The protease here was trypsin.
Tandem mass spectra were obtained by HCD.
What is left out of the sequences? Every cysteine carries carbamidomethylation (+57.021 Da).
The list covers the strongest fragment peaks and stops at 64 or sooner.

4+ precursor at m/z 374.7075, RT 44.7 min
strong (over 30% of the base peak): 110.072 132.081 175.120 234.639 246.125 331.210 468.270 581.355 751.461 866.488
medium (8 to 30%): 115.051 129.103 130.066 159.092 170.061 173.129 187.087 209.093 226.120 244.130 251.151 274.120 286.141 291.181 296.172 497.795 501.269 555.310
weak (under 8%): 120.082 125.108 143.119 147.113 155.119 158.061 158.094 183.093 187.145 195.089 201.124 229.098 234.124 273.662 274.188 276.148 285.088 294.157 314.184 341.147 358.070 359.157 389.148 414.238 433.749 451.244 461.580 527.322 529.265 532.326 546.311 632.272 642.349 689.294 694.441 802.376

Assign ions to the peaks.
y1 +R = 175.120, y2 +V = 274.188, y3 +G = 331.210, y4 +H = 468.270, y4^2+ = 234.639, y5 +L = 581.355, y5^2+ = 291.181, y6 +I = 694.441, y7 +G = 751.461, y8 +D = 866.488, y8^2+ = 433.749, y9^2+ +K = 497.795, y10^2+ +N(+0.98) = 555.310, y12^3+ +SW = 461.580, b2 +LS = 201.124, b7 = 802.376, y1-17 = 158.094, y3-17 = 314.184, y4-17 = 451.244, a2 = 173.129, internal-HG = 195.089, internal-N(+0.98)K = 244.130, internal-SW-28 = 246.125, internal-LH = 251.151, internal-SW = 274.120, internal-DGI = 286.141, internal-HGV = 294.157, internal-N(+0.98)KD = 359.157, internal-SWN(+0.98) = 389.148, internal-KDGI = 414.238, immonium H = 110.072, immonium W = 159.092

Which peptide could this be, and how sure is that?
LSWN(+0.98)KDGILHGVR (99%)

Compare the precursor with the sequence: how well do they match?
The computed m/z is 374.7059; the error is therefore +4.4 ppm.

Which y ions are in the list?
y1, y2, y3, y4, y5, y6, y7, y8, y9, y10 and y12.

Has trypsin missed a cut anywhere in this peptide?
The number of missed sites is 1: after K5.

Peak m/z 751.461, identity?
At m/z 751.461 the ion is y7, which denotes the last 7 residues (GILHGVR), charge 1+.